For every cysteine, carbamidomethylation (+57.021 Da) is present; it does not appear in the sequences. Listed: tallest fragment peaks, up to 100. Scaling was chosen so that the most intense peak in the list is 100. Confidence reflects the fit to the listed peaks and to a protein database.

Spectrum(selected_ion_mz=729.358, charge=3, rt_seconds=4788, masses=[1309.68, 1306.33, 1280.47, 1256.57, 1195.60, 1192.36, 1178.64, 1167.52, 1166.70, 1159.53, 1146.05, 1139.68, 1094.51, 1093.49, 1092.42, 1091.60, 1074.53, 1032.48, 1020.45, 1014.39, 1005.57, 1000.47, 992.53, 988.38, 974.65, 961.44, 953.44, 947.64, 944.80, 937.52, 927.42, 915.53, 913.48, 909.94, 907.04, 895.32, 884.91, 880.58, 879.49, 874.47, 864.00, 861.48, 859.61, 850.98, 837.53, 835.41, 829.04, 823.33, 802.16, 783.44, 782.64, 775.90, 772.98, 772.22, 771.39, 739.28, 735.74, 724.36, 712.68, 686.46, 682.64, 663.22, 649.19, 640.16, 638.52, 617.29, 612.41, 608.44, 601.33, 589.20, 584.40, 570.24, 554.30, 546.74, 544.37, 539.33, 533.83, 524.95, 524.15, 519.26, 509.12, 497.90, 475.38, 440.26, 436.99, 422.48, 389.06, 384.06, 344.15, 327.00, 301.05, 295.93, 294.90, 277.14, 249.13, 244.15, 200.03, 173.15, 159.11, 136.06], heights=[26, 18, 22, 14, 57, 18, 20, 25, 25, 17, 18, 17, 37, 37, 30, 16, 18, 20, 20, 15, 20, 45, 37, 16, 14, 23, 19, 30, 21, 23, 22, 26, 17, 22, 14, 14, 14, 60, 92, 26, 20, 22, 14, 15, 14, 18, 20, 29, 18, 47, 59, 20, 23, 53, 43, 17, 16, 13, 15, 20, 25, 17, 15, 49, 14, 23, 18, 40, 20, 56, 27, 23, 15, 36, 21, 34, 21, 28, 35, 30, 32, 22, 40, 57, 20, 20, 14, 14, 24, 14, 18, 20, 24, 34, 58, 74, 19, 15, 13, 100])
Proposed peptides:
1. YLEQCEHSFLPPTSPGVPK: almost certain
Modifications: only the fixed ones; Matched intensity: 27%; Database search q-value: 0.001; From protein: Sorting nexin-13 (SNX13, Q9Y5W8); Order taken from the database: Y1-L2, E3-E6, H7-S8, P11-T13, S14-V17
Fragment ions: imm. Y = 136.06, y9 = 879.49, y2 = 244.15, y9 M+1 = 880.58, a2 = 249.13, y9++ = 440.26, y10 = 992.53, b8++ = 524.15, b2 = 277.14, b6 = 823.33, y6 = 584.40, y13++ = 682.64, y11++ = 570.24, b18++ = 1020.45, b13++ = 802.16, y11 = 1139.68, b15-H2O++ = 884.91

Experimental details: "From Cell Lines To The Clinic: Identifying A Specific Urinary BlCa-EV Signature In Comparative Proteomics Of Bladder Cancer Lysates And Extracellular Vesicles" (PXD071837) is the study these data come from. Taxonomy: Homo sapiens. Digestion of the proteins employed trypsin. Precursors were fragmented using HCD; instrument: Orbitrap Eclipse. Fragments were measured at unit resolution, so match them within 0.5 m/z.